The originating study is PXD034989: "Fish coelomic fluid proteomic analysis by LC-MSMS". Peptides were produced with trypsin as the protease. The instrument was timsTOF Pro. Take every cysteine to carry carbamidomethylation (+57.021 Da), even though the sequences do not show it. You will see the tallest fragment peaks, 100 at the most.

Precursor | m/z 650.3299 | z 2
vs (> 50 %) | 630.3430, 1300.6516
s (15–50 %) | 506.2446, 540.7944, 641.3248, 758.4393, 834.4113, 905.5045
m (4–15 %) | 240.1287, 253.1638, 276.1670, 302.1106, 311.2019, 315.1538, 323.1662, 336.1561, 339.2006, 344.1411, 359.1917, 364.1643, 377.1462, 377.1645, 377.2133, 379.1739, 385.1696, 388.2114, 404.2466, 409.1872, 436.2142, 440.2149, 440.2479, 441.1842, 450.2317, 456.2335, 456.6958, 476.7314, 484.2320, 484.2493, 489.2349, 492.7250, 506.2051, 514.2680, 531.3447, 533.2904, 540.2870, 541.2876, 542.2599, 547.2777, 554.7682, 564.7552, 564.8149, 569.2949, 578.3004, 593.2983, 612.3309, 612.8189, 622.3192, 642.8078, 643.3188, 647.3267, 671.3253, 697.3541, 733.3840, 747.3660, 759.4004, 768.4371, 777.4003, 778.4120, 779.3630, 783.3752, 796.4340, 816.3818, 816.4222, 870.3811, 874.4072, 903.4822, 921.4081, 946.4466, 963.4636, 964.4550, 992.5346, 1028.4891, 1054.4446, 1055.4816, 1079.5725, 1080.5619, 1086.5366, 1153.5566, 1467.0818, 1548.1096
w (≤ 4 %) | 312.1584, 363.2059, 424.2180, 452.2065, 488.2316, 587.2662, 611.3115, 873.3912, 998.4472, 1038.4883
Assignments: 404.2466: y4; 533.2904: y5; 630.3430: y6; 758.4393: y7; 905.5045: y8; 992.5346: y9; 1079.5725: y10; 540.2870: y10 2+; 1153.5566: b11; 612.3309: y6-H2O; 612.8189: y11-H2O 2+; 377.1462: b4-H2O; 641.3248: precursor-H2O 2+; 385.1696: int(PESA); 450.2317: int(SSFK)
Suggested sequence: GYSSFKPESAVK
Confidence in the match: 99%
Mods: none; Error: -4.2 ppm; Explained intensity: 25%; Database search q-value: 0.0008; Order not shown by the fragments: G1-Y2, S9-V11